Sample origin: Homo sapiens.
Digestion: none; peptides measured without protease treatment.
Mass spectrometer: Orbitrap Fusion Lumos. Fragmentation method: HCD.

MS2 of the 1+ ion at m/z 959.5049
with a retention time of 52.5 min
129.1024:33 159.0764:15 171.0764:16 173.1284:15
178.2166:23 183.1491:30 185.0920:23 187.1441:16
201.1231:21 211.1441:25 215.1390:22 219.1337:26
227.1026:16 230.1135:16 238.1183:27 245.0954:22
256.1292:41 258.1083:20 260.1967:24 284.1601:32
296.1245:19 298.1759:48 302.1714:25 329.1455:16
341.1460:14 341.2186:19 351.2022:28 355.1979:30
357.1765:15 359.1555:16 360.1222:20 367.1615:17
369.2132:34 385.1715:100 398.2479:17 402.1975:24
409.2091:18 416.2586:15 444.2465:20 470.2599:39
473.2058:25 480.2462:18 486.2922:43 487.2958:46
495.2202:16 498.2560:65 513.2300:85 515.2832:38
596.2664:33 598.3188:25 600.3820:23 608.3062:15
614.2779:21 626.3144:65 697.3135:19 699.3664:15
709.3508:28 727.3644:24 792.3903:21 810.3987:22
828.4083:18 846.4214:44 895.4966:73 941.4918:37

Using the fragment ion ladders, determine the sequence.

The precursor at m/z 959.5049, charge 1+, has a neutral mass of 958.498 Da.

b series | from N-terminus | start H+ (1.007):
b2 211.1441: +210.1368 = a gap, perhaps L/I + P
b3 298.1759: +87.0318 = S
b4 369.2132: +71.0373 = A
b5 498.2560: +129.0428 = E
b6 626.3144: +128.0584 = Q
b7 727.3644: +101.0500 = T
b8 828.4083: +101.0439 = T
From the end of the b ladder to the whole peptide (MH+, less water): 113.09 = L/I

These singly charged ions give only part of the sequence: {210.1368}SAEQTTL. L = Leu or Ile.

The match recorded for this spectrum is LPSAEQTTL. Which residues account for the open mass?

210.1368 Da is LP, whose residues add up to 210.137.
Its calculated mass is 958.497 Da, and the precursor gives 958.498.

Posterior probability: 99%
Peak annotations: 183.1491 [a2], 211.1441 [b2], 215.1390 [y2-18], 238.1183 [internal-PSA-18], 256.1292 [internal-PSA], 298.1759 [b3], 329.1455 [internal-AEQ], 341.1460 [internal-EQT-18], 341.2186 [a4], 351.2022 [b4-18], 359.1555 [internal-EQT], 369.2132 [b4], 385.1715 [internal-PSAE], 444.2465 [y4-18], 470.2599 [a5], 480.2462 [b5-18], 498.2560 [b5], 513.2300 [internal-PSAEQ], 598.3188 [a6], 608.3062 [b6-18], 614.2779 [internal-PSAEQT], 626.3144 [b6], 699.3664 [a7], 709.3508 [b7-18], 727.3644 [b7], 810.3987 [b8-18], 828.4083 [b8], 846.4214 [y8], 941.4918 [prec-18]